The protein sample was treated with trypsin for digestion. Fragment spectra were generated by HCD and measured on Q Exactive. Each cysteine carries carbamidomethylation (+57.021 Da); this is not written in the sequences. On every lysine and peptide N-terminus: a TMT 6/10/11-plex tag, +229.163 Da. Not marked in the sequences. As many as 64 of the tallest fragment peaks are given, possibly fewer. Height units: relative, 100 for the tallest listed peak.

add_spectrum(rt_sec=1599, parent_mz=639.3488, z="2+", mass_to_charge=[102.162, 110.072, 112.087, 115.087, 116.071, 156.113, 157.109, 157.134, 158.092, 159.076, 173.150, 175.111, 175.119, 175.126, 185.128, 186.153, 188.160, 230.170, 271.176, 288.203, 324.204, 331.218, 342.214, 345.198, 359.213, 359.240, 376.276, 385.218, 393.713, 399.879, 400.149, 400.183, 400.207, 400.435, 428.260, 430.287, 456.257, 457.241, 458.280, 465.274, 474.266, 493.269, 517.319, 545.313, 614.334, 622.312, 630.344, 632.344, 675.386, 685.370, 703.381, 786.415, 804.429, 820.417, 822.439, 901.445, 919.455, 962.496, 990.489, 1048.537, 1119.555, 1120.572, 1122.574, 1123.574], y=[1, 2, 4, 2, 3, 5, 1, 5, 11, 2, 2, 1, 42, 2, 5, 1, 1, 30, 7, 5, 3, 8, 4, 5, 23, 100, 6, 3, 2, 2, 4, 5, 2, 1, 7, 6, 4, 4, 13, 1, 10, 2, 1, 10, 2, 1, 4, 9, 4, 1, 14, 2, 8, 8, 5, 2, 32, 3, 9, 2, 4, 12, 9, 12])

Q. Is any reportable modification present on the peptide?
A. Yes, as follows: deamidation on N7.

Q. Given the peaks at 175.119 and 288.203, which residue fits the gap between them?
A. The separation is 113.084, consistent with leucine or isoleucine (L/I) at residue mass 113.084.

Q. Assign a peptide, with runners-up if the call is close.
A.
  EVSSATN[+0.9840]ALR 0.99

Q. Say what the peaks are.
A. y1 at 175.12, y2 at 288.20, y3 at 359.24, y4 at 474.27, y8 at 820.42, b1 at 359.21, b2 at 458.28, b3 at 545.31, b4 at 632.34, b5 at 703.38, b6 at 804.43, b7 at 919.46, b8 at 990.49, y1-H2O at 157.11, y1-NH3 at 158.09, y2-NH3 at 271.18, y3-NH3 at 342.21, y4-H2O at 456.26, y4-NH3 at 457.24, b4-H2O at 614.33, b5-H2O at 685.37, b6-H2O at 786.42, b7-H2O at 901.45, a1 at 331.22, a2 at 430.29, a3 at 517.32, a5 at 675.39, a8 at 962.50, prec-H2O^2 at 630.34, int. AL-CO at 157.13, int. SA at 159.08, int. AL at 185.13, R-NH3 immonium at 112.09, tag ion at 230.17

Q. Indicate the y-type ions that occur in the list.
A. y1, y2, y3, y4 and y8.

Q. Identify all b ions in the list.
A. b1, b2, b3, b4, b5, b6, b7 and b8.

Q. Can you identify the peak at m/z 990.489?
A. The ion at m/z 990.489 is b8, corresponding to the first 8 residues (EVSSATNA), charge 1+.